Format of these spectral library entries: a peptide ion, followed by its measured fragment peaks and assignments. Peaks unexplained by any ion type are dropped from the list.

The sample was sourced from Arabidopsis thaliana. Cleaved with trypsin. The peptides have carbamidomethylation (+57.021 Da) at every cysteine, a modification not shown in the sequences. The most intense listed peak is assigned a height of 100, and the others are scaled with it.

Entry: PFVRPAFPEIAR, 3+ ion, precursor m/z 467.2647
158.093,3[y(1)-NH3] 175.119,13[y(1)] 199.108,3[int. PE-CO]
217.133,19[a(2)] 227.102,5[int. PE] 229.129,3[y(2)-NH3]
245.128,6[b(2)] 246.157,4[y(2)] 256.177,2[int. VR]
284.167,2[y(5)-H2O++] 293.171,21[y(5)++] 299.177,2[b(5)++]
334.698,11[b(6)++] 359.241,14[y(3)] 403.247,3[int. FVR]
408.232,3[b(7)++] 450.749,2[y(8)++] 470.267,3[y(4)-H2O]
488.282,16[y(4)] 500.294,3[b(4)] 528.802,6[y(9)++]
569.324,3[y(10)-H2O++] 578.335,51[y(10)++] 585.334,47[y(5)]
642.863,4[y(11)-H2O++] 651.869,100[y(11)++] 668.387,20[b(6)]
732.407,3[y(6)] 787.459,10[a(7)] 815.456,19[b(7)]
900.490,15[y(8)]
Est. probability: 99%